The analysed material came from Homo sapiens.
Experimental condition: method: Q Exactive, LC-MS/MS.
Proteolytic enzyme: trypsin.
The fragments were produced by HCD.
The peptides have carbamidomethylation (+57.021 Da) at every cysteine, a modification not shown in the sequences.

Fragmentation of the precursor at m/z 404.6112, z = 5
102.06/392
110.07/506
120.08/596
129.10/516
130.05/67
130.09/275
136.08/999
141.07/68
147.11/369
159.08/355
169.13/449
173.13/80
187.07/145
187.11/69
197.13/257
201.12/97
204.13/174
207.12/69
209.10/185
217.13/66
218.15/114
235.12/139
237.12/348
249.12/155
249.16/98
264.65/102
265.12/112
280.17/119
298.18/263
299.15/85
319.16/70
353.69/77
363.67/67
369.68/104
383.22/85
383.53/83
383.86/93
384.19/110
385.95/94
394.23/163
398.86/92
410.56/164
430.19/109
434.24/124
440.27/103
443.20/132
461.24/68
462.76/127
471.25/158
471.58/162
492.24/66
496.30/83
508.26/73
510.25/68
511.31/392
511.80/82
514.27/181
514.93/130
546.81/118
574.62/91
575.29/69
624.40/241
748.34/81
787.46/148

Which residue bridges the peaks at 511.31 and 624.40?
The gap amounts to 113.09; the matching residue is leucine or isoleucine (L/I) at residue mass 113.08.

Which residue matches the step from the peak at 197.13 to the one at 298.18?
The distance between the peaks is 101.05, which fits the residue mass of threonine (T), 101.05.

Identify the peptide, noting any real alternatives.
PVTYEEAHAPHYIAHRK (secure)

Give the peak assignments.
102.06 (immonium E), 110.07 (immonium H), 129.10 (y1-H2O), 130.09 (y1-NH3), 136.08 (immonium Y), 147.11 (y1), 169.13 (a2), 173.13 (internal VT-CO), 197.13 (b2), 201.12 (internal VT), 207.12 (internal PH-CO), 209.10 (internal AH), 235.12 (internal PH), 237.12 (internal TY-CO), 265.12 (internal TY), 280.17 (b3-H2O), 298.18 (b3), 394.23 (y6^2), 410.56 (y10^3), 434.24 (y11^3), 440.27 (y3), 461.24 (b4), 462.76 (y7^2), 511.31 (y4), 546.81 (y9^2), 574.62 (y14^3), 624.40 (y5), 787.46 (y6)

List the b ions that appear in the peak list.
b2, b3 and b4.

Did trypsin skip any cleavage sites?
Cleavage was missed after R16, for a total of 1.

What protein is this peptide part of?
Small ribosomal subunit protein uS3m (MRPS24, Q96EL2), residues 50 to 66.

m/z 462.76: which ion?
The ion observed at m/z 462.76 is y7^2. It represents the last 7 residues (HYIAHRK), charge 2+.